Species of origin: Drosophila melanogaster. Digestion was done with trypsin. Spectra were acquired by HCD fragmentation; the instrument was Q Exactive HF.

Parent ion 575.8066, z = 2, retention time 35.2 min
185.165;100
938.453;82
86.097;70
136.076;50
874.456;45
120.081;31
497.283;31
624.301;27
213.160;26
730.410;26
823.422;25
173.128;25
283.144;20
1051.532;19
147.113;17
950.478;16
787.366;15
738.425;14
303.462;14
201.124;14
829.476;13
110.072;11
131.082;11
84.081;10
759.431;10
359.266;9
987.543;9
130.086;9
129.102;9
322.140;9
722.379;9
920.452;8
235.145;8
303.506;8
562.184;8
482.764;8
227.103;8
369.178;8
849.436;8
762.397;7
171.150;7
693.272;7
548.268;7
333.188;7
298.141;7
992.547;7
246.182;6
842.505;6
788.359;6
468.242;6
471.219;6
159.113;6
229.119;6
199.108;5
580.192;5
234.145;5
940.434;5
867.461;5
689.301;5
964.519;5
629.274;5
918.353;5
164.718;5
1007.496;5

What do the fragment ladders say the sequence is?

Neutral precursor mass: 1149.599 Da, from m/z 575.8066 at charge 2+.

We read the y series from the C-terminus, starting from water plus a proton (19.018):
y1 147.113: +128.095 = K
y2 246.182: +99.069 = V
y3 359.266: +113.084 = L/I
y ion 722.379: +363.113 = an unread stretch
y ion 823.422: +101.043 = T
y ion 938.453: +115.031 = D
y ion 1051.532: +113.079 = L/I
Step from the last y ion to MH+: 99.07 = V

These singly charged ions give only part of the sequence: VLDT(363.113 Da)LVK. L is written for L/I.

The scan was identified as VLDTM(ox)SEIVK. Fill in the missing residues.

- M(ox)SE: calculated 363.110, observed 363.113
Peptide mass: 1149.595 Da (calculated).

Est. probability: 99%
Peaks accounted for:
84.08 immonium K-NH3
86.10 immonium L/I
129.10 y1-H2O
130.09 y1-NH3
147.11 y1
185.17 a2
213.16 b2
246.18 y2
359.27 y3
722.38 y6
759.43 y7-CH4SO
823.42 y7
874.46 y8-CH4SO
938.45 y8
987.54 y9-CH4SO
1051.53 y9